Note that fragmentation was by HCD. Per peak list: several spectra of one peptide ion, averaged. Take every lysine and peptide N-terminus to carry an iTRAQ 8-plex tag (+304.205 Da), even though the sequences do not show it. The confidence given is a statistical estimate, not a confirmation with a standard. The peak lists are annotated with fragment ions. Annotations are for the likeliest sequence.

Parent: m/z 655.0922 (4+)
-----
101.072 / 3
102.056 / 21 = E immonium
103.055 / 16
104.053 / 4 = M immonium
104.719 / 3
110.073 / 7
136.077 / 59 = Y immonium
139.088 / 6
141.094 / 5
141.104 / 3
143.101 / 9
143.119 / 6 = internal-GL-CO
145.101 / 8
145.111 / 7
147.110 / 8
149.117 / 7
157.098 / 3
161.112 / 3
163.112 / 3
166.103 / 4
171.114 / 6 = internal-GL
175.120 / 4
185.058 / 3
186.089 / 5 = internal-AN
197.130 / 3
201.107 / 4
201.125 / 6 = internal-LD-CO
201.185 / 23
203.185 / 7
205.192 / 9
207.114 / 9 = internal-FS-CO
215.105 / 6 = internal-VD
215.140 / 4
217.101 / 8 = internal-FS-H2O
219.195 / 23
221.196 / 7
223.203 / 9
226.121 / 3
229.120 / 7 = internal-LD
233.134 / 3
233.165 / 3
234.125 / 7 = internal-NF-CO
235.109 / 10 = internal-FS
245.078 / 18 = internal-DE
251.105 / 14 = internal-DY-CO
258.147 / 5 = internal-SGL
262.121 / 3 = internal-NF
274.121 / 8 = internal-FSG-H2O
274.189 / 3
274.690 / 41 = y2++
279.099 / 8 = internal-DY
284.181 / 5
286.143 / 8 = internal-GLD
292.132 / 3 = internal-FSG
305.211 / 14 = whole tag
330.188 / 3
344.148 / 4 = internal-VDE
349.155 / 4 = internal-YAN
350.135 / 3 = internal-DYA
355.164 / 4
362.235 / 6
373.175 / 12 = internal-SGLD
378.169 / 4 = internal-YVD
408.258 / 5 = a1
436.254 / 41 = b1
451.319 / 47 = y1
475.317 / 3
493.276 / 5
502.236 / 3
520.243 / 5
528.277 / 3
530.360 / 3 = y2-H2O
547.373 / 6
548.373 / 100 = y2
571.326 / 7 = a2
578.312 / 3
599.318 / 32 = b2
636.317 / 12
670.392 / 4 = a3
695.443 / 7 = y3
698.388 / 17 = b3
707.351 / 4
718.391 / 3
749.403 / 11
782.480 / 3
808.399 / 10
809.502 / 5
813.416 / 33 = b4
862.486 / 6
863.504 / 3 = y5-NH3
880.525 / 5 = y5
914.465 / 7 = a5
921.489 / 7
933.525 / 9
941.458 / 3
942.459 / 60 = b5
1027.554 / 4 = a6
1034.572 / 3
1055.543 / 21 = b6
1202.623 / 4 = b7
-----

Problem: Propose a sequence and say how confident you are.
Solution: MYVDEIFSGLDYANFPK
Confidence: very strong, 99%

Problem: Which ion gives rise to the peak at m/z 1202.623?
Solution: m/z 1202.623 is b7: the first 7 residues (MYVDEIF), charge 1+.